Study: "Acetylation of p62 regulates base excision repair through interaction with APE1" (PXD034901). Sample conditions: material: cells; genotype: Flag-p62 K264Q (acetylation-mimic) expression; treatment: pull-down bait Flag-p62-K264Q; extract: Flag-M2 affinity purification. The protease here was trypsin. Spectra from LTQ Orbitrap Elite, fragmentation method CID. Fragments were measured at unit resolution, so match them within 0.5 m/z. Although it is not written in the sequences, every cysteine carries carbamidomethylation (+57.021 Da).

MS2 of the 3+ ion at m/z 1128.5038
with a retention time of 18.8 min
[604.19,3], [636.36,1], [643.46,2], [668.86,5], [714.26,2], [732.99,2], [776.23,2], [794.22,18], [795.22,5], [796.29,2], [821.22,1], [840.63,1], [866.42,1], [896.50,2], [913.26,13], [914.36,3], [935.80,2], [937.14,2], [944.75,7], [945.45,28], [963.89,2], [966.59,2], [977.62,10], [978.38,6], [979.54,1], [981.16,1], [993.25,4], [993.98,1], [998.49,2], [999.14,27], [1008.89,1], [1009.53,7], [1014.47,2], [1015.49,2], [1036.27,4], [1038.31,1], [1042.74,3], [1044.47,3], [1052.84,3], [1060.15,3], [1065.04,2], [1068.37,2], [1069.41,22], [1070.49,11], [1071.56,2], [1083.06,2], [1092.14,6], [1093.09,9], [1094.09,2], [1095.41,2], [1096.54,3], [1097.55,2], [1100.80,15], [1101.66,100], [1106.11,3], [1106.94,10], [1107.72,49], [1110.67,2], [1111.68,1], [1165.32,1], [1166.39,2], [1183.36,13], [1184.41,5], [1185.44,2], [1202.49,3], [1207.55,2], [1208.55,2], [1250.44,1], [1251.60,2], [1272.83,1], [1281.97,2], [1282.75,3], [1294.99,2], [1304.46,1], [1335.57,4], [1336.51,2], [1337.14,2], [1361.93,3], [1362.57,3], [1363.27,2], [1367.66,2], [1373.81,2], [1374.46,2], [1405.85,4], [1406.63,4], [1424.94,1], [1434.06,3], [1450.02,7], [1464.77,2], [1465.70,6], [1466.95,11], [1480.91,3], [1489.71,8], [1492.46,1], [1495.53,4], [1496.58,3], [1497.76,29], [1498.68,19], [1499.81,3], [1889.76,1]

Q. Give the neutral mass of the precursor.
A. Neutral mass = 3 × (m/z − 1.00728) = 3382.490 Da.

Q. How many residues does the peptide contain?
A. The peptide is 32 residues long.

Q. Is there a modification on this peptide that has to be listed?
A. Yes, record oxidation on M30.

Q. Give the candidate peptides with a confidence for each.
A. SSSQPSSCCSDPSKPGGNVEGATQSLAEQM[+15.9949]RK
Chance of being right: 99%

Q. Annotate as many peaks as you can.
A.
1207.55 → y_10+
1335.57 → y_12+ +GA
732.99 → y_13++ +E
945.45 → y_18++
1100.80 → y_21++ +PSK
1405.85 → y_26++
1497.76 → y_28++ +PS
999.14 → y_28+++
1183.36 → b_11+
1495.53 → b_14+ +PSK
1184.41 → b_11+ 13C
1208.55 → y_10+ 13C
1336.51 → y_12+ 13C
1496.58 → b_14+ 13C